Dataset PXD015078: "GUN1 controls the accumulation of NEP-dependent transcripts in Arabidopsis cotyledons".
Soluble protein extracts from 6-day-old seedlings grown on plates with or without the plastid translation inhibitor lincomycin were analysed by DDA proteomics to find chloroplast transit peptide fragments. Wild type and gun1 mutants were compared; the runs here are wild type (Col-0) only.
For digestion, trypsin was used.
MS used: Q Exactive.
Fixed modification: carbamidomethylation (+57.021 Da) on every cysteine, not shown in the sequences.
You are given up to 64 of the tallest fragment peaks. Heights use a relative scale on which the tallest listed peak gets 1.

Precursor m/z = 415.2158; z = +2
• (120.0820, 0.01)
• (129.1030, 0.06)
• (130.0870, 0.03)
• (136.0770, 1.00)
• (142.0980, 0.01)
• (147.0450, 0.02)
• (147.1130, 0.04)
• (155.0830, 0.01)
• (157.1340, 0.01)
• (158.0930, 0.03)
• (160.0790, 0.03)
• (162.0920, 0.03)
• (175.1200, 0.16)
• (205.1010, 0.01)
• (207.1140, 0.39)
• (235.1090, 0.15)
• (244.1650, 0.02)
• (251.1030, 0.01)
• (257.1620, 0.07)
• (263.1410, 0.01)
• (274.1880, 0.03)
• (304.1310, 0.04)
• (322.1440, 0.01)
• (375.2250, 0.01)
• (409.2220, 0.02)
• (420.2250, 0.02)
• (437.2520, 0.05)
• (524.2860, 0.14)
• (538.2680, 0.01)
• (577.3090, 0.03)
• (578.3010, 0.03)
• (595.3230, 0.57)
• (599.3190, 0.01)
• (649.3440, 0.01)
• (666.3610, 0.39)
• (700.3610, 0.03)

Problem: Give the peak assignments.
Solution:
175.1200 y1 +R
274.1880 y2 +V
437.2520 y3 +Y
524.2860 y4 +S
595.3230 y5 +A
666.3610 y6 +A
235.1090 b2 +YA
158.0930 y1-NH3
257.1620 y2-NH3
420.2250 y3-NH3
577.3090 y5-H2O
578.3010 y5-NH3
207.1140 a2
251.1030 internal SY
263.1410 internal YV
304.1310 internal ASY-H2O
322.1440 internal ASY
136.0770 imm Y

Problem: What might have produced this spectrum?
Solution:
- YAASYVR	0.99

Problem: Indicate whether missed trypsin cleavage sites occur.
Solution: The peptide contains none.

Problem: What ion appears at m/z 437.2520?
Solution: For m/z 437.2520, the assignment is y3: the last 3 residues (YVR), charge 1+.

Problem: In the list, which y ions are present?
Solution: y1, y2, y3, y4, y5 and y6.